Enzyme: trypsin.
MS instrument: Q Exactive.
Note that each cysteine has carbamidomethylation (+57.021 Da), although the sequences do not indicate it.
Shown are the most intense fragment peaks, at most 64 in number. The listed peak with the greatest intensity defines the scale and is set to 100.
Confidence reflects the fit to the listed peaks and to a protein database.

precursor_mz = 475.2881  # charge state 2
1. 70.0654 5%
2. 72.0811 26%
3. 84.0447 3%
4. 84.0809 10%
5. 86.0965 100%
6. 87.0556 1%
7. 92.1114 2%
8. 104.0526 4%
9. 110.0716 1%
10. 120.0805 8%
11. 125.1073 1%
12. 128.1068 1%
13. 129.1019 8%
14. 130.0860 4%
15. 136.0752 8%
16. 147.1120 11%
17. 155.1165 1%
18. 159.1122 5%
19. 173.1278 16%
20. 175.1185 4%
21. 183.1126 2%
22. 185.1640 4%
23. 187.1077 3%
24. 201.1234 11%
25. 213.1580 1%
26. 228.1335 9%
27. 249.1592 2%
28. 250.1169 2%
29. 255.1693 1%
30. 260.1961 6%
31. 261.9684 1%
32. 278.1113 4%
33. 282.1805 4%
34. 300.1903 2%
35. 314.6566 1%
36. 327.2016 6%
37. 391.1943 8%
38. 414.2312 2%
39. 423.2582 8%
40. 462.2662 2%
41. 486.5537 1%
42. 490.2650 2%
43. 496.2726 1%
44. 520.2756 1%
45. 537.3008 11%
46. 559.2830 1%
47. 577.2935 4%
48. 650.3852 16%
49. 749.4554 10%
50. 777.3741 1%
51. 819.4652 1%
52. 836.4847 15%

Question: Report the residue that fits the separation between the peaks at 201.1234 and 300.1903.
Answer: Measured gap 99.0669 versus residue mass 99.0684: a match to valine (V).

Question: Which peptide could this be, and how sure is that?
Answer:
1. LSVLNYLK (very strong)

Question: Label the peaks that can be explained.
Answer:
72.0811  imm. V
84.0809  imm. K-NH3
86.0965  imm. L/I
87.0556  imm. N
129.1019  y1-H2O
130.0860  y1-NH3
136.0752  imm. Y
147.1120  y1
159.1122  int. SV-CO
173.1278  a2
183.1126  b2-H2O
185.1640  int. VL-CO
187.1077  int. SV
201.1234  b2
213.1580  int. VL
228.1335  int. LN
250.1169  int. NY-CO
260.1961  y2
278.1113  int. NY
282.1805  b3-H2O
300.1903  b3
327.2016  int. VLN
391.1943  int. LNY
414.2312  int. SVLN
423.2582  y3
490.2650  int. VLNY
520.2756  y4-NH3
537.3008  y4
650.3852  y5
749.4554  y6
819.4652  y7-NH3
836.4847  y7

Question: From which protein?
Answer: Pentatricopeptide repeat-containing protein (MEDL_7014, A0A8S3QDA2), residues 328 to 335.